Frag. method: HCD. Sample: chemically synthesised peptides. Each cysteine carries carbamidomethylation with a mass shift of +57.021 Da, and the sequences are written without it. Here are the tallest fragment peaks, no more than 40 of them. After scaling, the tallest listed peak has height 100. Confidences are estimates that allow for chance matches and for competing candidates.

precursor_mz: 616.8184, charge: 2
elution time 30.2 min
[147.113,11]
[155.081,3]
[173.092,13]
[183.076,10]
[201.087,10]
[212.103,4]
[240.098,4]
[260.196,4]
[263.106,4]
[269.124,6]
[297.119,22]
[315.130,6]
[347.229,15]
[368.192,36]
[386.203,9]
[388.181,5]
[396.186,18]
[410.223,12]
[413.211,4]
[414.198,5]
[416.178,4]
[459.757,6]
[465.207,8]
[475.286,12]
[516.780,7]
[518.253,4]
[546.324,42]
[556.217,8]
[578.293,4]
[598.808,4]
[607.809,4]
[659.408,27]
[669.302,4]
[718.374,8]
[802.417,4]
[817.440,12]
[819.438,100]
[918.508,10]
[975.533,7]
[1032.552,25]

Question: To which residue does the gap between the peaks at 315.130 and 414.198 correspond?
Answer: A gap of 99.068 fits valine (V), residue mass 99.068.

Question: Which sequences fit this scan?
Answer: EAGGVCIAQSIK
How sure: 99%

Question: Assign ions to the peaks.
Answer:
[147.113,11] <y1>
[155.081,3] <?>
[173.092,13] <a2>
[183.076,10] <b2-18>
[201.087,10] <b2>
[212.103,4] <?>
[240.098,4] <b3-18>
[260.196,4] <y2>
[263.106,4] <?>
[269.124,6] <?>
[297.119,22] <b4-18>
[315.130,6] <b4>
[347.229,15] <y3>
[368.192,36] <?>
[386.203,9] <a5>
[388.181,5] <?>
[396.186,18] <b5-18>
[410.223,12] <y7(2+)>
[413.211,4] <?>
[414.198,5] <b5>
[416.178,4] <?>
[459.757,6] <y8(2+)>
[465.207,8] <?>
[475.286,12] <y4>
[516.780,7] <y10(2+)>
[518.253,4] <?>
[546.324,42] <y5>
[556.217,8] <b6-18>
[578.293,4] <?>
[598.808,4] <?>
[607.809,4] <parent-18(2+)>
[659.408,27] <y6>
[669.302,4] <b7-18>
[718.374,8] <?>
[802.417,4] <y7-17>
[817.440,12] <?>
[819.438,100] <y7>
[918.508,10] <y8>
[975.533,7] <y9>
[1032.552,25] <y10>

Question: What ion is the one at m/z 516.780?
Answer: The peak at m/z 516.780 is y10(2+): the last 10 residues (GGVCIAQSIK), charge 2+.

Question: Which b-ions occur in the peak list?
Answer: b2, b4 and b5.

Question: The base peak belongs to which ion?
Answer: Ion y7 is the peak at m/z 819.438: the last 7 residues (CIAQSIK), charge 1+.